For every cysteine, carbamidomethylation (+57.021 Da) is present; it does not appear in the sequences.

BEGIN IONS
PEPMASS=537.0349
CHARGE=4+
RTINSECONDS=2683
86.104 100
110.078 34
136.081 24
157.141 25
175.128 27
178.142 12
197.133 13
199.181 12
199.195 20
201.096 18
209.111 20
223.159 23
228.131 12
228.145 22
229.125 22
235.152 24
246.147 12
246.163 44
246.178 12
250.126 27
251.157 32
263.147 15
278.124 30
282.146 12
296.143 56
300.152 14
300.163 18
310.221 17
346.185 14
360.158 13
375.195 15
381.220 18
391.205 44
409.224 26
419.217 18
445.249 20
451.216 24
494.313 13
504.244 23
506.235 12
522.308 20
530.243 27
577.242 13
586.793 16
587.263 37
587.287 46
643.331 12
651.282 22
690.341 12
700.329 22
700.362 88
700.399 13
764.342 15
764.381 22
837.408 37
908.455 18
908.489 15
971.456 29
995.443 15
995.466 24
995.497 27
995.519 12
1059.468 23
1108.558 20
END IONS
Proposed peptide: LNYVEAVALISAHIM[Oxidation]EEAR
Confidence in the match: 99%
PTMs: oxidation on M15 | Elemental formula: C94H153N25O30S | Calculated mass: 2144.0936 Da | Matched intensity: 26% | Source protein: Urease subunit alpha (ureA, P14916) | Species: Helicobacter pylori | Stretches of unproven order: L1-N2, V4-A6, V7-A8, S11-A12, H13-I14, E17-R19
Fragment assignments:
mz,ion
228.131,b2
228.145,y2-H2O
229.125,y2-NH3
375.195,y3
391.205,b3
419.217,y7-CH4SO(2+)
451.216,y7(2+)
504.244,y4
530.243,y9(2+)
586.793,y10(2+)
643.331,y11(2+)
651.282,y5
690.341,b6
700.362,y6-CH4SO
908.455,y8-CH4SO
1059.468,y9

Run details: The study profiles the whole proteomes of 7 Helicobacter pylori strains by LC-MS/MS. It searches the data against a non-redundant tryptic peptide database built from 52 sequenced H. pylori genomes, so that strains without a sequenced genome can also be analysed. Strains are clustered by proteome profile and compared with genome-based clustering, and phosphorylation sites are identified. Conditions of this sample: organism: Helicobacter pylori. The digestion used trypsin.